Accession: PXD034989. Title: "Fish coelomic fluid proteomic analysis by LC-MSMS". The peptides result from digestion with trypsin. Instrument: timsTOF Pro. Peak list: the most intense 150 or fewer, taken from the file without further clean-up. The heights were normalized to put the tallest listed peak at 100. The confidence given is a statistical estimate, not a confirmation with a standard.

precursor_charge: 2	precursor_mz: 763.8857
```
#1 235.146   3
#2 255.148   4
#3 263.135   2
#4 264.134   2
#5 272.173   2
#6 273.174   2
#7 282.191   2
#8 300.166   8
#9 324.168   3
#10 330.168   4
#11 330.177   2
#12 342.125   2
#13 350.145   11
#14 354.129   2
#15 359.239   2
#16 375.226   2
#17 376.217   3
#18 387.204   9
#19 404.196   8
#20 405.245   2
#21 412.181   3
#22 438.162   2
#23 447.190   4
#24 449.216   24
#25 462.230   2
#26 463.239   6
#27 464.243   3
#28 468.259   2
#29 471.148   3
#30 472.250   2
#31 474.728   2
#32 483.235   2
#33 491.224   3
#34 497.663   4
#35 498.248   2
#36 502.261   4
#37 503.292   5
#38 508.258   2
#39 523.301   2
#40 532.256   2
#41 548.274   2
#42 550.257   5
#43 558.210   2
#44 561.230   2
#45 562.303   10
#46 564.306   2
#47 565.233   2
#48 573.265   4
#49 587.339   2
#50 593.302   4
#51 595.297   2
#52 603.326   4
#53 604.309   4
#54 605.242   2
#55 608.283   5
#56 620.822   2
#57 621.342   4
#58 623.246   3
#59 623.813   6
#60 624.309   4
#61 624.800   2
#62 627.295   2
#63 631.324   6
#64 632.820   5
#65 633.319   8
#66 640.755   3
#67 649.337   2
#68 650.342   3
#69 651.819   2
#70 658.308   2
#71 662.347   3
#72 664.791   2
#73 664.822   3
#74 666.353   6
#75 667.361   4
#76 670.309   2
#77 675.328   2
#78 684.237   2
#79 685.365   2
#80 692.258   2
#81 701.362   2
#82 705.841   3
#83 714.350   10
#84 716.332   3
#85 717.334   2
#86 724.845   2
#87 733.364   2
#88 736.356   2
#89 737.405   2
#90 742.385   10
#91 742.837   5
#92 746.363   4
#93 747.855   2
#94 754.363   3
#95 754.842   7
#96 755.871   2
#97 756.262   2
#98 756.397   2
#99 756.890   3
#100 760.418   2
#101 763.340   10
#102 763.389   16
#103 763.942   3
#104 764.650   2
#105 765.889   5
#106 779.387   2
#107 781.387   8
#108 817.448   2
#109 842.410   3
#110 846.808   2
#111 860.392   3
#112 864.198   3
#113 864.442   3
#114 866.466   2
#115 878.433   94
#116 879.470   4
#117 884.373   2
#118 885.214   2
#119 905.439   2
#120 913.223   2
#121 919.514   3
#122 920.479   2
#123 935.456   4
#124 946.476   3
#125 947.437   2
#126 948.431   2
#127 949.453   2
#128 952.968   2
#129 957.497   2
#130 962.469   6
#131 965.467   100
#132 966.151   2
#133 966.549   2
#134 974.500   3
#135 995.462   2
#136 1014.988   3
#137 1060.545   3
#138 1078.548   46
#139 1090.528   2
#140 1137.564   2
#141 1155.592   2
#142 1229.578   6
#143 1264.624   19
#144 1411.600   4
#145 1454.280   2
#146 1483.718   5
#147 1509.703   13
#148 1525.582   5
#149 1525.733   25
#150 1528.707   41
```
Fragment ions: 375.23 y3, 503.29 y4, 666.35 y5, 781.39 y6, 878.43 y7, 965.47 y8, 483.24 y8^2+, 1078.55 y9, 1264.62 y10, 632.82 y10^2+, 714.35 y11^2+, 263.14 b2, 449.22 b3, 562.30 b4, 649.34 b5, 474.73 y8-NH3^2+, 1060.55 y9-H2O, 623.81 y10-H2O^2+, 705.84 y11-NH3^2+, 631.32 b5-H2O, 235.15 a2, 387.20 internal WLS, 624.31 y10-H2O^2+ M+1, 633.32 y10^2+ M+1, 667.36 y5 M+1
Rank 1: VYWLSPDYQSIR (0.99)
Chemical formula: C72H103N17O20
Monoisotopic mass: 1525.7565 Da
Error: +0.2 ppm
Intensity explained: 45%
Protein: Low-density lipoprotein receptor-related protein 2-like (LOC116048902, A0A8C9XQ48)
Measured neutral mass: 1525.757 Da
Residues the ladder does not order: S10-R12